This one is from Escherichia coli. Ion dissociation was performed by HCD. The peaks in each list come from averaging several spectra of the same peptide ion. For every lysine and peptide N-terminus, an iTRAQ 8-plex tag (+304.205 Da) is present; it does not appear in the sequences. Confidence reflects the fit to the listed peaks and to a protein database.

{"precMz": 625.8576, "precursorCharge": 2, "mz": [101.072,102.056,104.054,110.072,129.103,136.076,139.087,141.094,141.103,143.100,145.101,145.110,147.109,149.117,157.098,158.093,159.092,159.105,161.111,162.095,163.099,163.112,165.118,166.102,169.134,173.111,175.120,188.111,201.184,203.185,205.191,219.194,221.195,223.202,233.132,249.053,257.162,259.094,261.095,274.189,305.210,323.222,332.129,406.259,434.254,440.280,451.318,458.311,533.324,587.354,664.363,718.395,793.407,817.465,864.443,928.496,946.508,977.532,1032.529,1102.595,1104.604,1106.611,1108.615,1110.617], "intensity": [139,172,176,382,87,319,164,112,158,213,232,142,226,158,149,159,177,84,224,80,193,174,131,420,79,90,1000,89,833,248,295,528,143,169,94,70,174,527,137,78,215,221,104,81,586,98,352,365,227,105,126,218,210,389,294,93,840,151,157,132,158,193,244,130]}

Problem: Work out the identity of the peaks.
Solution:
ion	m/z
y1	175.120
y2	274.189
y4	458.311
y5	587.354
y6	718.395
y7	817.465
b1	434.254
b2	533.324
b3	664.363
b4	793.407
b5	864.443
b6	977.532
y1-NH3	158.093
y2-NH3	257.162
a1	406.259
int MEA	332.129
Imm-E	102.056
Imm-M	104.054
tag ion	305.210

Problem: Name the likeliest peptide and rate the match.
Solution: EVMEALVR
Confidence: confident
Close rivals: n/a

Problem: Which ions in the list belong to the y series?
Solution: y1, y2, y4, y5, y6 and y7.

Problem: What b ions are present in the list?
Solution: b1, b2, b3, b4, b5 and b6.

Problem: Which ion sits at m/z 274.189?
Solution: The peak at m/z 274.189 is assigned to y2, which represents the last 2 residues (VR), charge 1+.